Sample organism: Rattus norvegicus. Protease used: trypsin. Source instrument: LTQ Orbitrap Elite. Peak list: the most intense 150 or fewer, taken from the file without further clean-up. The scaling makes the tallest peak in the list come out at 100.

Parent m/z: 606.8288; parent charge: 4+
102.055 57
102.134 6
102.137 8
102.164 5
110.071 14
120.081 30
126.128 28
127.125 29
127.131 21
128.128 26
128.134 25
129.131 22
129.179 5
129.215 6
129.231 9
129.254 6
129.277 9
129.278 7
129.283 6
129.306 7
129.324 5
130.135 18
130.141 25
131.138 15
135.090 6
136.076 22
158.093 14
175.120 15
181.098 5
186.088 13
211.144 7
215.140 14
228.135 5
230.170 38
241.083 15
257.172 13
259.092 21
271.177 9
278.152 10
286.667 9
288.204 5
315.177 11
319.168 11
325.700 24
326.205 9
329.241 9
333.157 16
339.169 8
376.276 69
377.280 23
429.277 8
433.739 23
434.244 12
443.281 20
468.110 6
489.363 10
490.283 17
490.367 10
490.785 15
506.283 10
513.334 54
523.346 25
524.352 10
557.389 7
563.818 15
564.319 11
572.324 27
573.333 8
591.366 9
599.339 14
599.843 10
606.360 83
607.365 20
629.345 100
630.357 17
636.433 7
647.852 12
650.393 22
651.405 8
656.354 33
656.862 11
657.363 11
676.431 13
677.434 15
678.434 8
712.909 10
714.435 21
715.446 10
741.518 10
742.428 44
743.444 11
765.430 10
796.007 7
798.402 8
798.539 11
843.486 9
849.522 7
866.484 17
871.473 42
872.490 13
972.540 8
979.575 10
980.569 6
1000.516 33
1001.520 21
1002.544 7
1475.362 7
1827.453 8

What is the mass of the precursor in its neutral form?
Multiplying (m/z − 1.00728) by 4 gives a neutral mass of 2423.286 Da.

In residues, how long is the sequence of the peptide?
Its length is 17 residues.

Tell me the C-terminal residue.
It is lysine (K).

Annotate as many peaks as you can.
376.276 (y(1)) | 513.334 (y(2)) | 257.172 (y(2)^2) | 650.393 (y(3)) | 325.700 (y(3)^2) | 765.430 (y(4)) | 433.739 (y(5)^2) | 490.283 (y(6)^2) | 563.818 (y(7)^2) | 599.339 (y(8)^2) | 656.354 (y(9)^2) | 329.241 (b(1)) | 443.281 (b(2)) | 572.324 (b(3)) | 629.345 (b(4)) | 742.428 (b(5)) | 871.473 (b(6)) | 1000.516 (b(7)) | 647.852 (y(9)-17^2) | 714.435 (a(5)) | 158.093 (NA-28 internal) | 186.088 (NA internal) | 215.140 (LT internal) | 228.135 (IN internal) | 241.083 (EE-18 internal) | 259.092 (EE internal) | 333.157 (NAF internal) | 102.055 (immonium E) | 110.071 (immonium H) | 120.081 (immonium F) | 230.170 (cleaved tag) | 126.128 (reporter ion) | 127.125 (reporter ion) | 127.131 (reporter ion) | 128.128 (reporter ion) | 128.134 (reporter ion) | 129.131 (reporter ion) | 130.135 (reporter ion) | 130.141 (reporter ion) | 131.138 (reporter ion) | 326.205 (y(3)^2 iso1) | 377.280 (y(1) iso1) | 434.244 (y(5)^2 iso1) | 490.785 (y(6)^2 iso1) | 564.319 (y(7)^2 iso1) | 599.843 (y(8)^2 iso1) | 1001.520 (b(7) iso1)

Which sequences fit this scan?
  (+229.16)-VNEGLEEINAFLTDHHK(+229.16) (99%)